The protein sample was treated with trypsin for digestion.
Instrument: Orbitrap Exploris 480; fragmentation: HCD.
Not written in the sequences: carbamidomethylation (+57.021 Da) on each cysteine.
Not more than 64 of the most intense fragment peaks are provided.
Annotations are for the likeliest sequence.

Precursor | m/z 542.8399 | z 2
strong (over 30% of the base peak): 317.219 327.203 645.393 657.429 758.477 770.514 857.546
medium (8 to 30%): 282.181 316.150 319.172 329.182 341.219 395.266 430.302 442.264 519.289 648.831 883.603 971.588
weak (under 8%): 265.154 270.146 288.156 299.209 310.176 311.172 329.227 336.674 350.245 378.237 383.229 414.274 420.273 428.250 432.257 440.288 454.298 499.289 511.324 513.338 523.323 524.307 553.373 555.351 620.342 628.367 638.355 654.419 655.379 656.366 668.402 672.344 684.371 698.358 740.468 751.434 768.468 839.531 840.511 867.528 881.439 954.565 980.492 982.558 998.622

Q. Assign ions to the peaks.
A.
y(3)+	317.219
y(4)+	430.302
y(6)+	645.393
y(7)+	758.477
y(8)+	857.546
y(9)+	971.588
b(3)+	327.203
b(4)+	440.288
b(6)+	655.379
b(7)+	768.468
y(6)-NH3+	628.367
y(7)-H2O+	740.468
y(8)-H2O+	839.531
y(8)-H2O++	420.273
y(9)-NH3+	954.565
b(3)-NH3+	310.176
b(5)-H2O+	523.323
b(5)-NH3+	524.307
b(6)-NH3+	638.355
b(7)-NH3+	751.434
a(3)+	299.209
int. LTN-H2O	311.172
int. LTN	329.182
int. NIL	341.219
int. NVLT	428.250
int. LTNI	442.264

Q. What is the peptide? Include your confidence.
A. {"LNVLTNILGK": "99%"}